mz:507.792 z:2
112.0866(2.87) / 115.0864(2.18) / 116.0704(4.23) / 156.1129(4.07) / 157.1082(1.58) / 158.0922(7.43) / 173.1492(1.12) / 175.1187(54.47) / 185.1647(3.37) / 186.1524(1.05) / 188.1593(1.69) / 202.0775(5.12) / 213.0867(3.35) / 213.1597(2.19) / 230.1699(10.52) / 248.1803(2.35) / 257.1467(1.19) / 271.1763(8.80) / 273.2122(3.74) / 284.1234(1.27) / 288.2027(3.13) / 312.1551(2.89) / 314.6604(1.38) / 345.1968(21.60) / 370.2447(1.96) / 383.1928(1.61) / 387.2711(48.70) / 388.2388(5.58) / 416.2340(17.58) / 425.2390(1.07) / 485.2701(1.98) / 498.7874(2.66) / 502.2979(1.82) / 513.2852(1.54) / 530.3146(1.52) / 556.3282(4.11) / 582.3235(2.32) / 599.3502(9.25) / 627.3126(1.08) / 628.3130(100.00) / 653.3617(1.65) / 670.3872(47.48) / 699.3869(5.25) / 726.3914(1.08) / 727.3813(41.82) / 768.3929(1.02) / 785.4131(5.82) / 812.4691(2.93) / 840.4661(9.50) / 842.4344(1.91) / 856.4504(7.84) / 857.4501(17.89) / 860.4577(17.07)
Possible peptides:
1. [TMT6plex]-DAPDVIR, 0.99
Intensity explained: 83%; Cleavages seen: 6 of 6; Precursor neutral mass: 1013.569 Da; Residues the ladder does not order: none
Fragment annotation: y1 = 175.1187 | y2 = 288.2027 | y3 = 387.2711 | y4 = 502.2979 | y5 = 599.3502 | y6 = 670.3872 | b1 = 345.1968 | b2 = 416.2340 | b3 = 513.2852 | b4 = 628.3130 | b5 = 727.3813 | b6 = 840.4661 | y1-H2O = 157.1082 | y1-NH3 = 158.0922 | y2-NH3 = 271.1763 | y3-NH3 = 370.2447 | y4-NH3 = 485.2701 | y5-NH3 = 582.3235 | y6-NH3 = 653.3617 | a2 = 388.2388 | a5 = 699.3869 | a6 = 812.4691 | precursor-H2O++ = 498.7874 | int. VI-CO = 185.1647 | int. PD = 213.0867 | int. VI = 213.1597 | int. APD = 284.1234 | int. PDV = 312.1551 | int. APDV = 383.1928 | int. PDVI = 425.2390 | immonium R-NH3 = 112.0866 | whole tag = 230.1699

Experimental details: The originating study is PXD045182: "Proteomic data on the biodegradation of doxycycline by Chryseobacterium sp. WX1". The sample was sourced from Chryseobacterium sp. P567. Conditions of this sample: strain: WX1; material: cells; time: 24 h; medium: doxycycline degradation medium. Proteolysis: trypsin. For these measurements the instrument was Orbitrap Exploris 480 and fragmentation was done by HCD.